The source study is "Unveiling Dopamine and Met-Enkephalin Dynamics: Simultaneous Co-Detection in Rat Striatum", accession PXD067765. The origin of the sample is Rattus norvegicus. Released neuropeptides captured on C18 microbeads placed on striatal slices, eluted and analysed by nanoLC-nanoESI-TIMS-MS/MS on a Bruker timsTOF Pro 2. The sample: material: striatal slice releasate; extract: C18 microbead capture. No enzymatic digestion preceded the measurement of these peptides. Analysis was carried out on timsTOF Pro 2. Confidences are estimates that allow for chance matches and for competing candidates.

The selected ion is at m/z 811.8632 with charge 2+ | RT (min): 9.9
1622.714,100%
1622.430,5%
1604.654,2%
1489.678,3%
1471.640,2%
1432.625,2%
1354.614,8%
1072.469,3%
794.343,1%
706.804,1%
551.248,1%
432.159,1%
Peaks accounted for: 432.16 y5 | 551.25 b8 | 1072.47 y14 | 1354.61 y18 | 1432.63 b20 | 1471.64 b21-18 | 1489.68 b21 | 1622.71 p
Sequences that fit:
1) GPGGPGGAGGARGGAGGGPSGD (prob. 0.60)
Measured neutral mass: 1621.712 Da